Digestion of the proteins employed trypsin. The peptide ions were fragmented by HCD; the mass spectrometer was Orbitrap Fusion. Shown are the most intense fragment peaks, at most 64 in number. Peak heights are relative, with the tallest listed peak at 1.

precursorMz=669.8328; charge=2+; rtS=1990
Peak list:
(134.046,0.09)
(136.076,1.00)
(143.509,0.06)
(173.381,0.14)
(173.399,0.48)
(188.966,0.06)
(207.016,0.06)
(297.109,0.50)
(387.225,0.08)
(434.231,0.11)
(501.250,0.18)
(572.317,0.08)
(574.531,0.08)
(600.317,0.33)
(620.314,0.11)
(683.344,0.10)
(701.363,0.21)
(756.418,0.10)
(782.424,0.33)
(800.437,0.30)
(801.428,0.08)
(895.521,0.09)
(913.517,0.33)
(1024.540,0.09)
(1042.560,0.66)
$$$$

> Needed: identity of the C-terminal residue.
Residue: aspartate (D).

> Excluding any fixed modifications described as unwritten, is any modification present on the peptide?
Nope.

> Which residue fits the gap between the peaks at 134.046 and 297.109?
The residue mass of tyrosine (Y) is 163.063, which matches the gap of 163.063.

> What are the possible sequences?
TYVHVTVLEYD
Match probability: 0.99

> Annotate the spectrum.
134.046 y1, 136.076 immonium Y, 297.109 y2, 501.250 b4, 572.317 a5, 600.317 b5, 701.363 b6, 782.424 b7-H2O, 800.437 b7, 913.517 b8, 1024.540 b9-H2O, 1042.560 b9